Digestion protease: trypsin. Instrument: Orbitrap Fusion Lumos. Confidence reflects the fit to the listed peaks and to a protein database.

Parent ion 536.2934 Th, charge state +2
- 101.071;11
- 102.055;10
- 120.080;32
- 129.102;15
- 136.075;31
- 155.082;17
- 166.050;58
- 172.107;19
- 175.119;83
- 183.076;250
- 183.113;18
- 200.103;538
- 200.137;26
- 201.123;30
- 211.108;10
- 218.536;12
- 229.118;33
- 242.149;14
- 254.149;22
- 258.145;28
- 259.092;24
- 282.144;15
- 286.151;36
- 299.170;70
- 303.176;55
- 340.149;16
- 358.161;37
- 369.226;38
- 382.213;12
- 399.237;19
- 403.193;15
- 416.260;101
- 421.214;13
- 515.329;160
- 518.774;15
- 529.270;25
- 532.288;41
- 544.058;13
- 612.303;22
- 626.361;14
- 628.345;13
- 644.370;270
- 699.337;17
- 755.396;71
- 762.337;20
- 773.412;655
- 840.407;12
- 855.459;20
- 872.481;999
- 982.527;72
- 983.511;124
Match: GAAVELDLQR [high]
PTMs: none
Chemical formula: C45H78N14O16
Calculated mass: 1070.5720 Da
Share of listed intensity explained: 73%
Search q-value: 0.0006
Observed mass: 1070.572 Da
Order not shown by the fragments: G1-A3, L6-D7
Matched peaks:
y(1): 175.119
y(2): 303.176
y(3): 416.260
y(5): 644.370
y(6): 773.412
y(7): 872.481
b(3): 200.103
b(4): 299.170
y(2)-NH3: 286.151
y(3)-NH3: 399.237
y(5)-H2O: 626.361
y(6)-H2O: 755.396
y(7)-NH3: 855.459
a(2): 101.071
a(3): 172.107
int. VE-CO: 201.123
int. VE-H2O: 211.108
int. VE: 229.118
int. LQ: 242.149
int. ELD-H2O: 340.149
int. ELD: 358.161
immonium E: 102.055